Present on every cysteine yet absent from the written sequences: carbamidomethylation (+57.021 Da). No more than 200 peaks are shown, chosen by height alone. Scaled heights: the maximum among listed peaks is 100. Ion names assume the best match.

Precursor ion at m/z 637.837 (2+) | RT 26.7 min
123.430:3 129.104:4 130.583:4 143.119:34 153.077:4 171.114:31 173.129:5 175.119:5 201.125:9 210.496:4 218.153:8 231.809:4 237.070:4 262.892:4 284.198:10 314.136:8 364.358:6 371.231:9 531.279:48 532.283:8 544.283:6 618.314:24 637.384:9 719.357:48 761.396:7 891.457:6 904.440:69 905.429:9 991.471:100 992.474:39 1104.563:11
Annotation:
218.15	y2
531.28	y5
618.31	y6
719.36	y7
904.44	y9
991.47	y10
1104.56	y11
171.11	b2
284.20	b3
371.23	b4
129.10	y1-H2O
201.13	y2-NH3
143.12	a2
314.14	internal PTN[+0.9840]
532.28	y5 isotope
992.47	y10 isotope
Proposed peptide: GLLSGQTSPTN[+0.9840]AK
P(correct): 99%
Mods: deamidation on N11
Bond coverage: 7 of 12
Species: Homo sapiens
Order not shown by the fragments: G1-L2, G5-Q6, P9-N11, A12-K13

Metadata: In terms of species, the sample is from Homo sapiens. Protease for the digest: trypsin. The fragments were produced by HCD.